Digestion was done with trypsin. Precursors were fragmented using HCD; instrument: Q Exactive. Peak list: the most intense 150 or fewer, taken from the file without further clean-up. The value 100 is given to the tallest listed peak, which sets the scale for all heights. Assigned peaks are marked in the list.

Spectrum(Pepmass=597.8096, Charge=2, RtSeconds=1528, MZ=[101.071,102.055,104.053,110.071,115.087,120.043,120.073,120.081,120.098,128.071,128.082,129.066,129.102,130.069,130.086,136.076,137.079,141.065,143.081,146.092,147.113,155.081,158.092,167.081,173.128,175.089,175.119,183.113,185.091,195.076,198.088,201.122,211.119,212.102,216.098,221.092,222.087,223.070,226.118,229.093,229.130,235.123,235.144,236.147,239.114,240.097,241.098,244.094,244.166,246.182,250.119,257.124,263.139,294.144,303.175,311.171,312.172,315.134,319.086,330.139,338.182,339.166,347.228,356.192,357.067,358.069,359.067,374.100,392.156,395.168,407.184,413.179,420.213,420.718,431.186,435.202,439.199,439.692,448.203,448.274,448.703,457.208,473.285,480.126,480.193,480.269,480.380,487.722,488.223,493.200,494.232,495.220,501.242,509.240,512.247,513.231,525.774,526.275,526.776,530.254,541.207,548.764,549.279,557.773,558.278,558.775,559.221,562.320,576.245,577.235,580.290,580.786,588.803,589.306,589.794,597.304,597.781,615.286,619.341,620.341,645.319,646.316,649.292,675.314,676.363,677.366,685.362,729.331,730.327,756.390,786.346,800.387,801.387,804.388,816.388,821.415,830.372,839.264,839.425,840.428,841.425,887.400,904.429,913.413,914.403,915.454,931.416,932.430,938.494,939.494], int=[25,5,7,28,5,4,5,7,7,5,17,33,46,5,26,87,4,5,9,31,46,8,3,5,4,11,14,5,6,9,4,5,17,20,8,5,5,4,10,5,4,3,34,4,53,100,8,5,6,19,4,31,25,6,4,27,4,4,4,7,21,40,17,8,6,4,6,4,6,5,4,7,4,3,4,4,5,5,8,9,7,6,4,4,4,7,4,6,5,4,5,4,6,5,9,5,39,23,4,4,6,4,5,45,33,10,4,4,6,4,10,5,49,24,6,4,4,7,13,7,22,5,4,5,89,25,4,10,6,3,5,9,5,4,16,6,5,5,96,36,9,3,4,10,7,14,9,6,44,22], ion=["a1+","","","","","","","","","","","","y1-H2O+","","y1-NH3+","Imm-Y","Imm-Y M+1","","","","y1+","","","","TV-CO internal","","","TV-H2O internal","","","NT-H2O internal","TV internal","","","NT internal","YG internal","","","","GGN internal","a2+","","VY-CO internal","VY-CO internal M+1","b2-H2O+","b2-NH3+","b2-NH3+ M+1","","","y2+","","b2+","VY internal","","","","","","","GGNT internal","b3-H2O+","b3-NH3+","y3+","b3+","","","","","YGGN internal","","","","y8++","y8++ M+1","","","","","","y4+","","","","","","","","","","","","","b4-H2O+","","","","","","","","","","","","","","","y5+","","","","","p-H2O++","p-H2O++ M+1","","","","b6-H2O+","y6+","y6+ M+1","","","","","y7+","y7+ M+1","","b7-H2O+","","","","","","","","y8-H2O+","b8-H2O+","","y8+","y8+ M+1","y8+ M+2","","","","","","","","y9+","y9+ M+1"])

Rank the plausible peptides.
QQVYGGNTTVK
Match probability: 0.99

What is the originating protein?
U4/U6 small nuclear ribonucleoprotein Prp31 (Prp31, Q9VUM1), residues 439 to 449.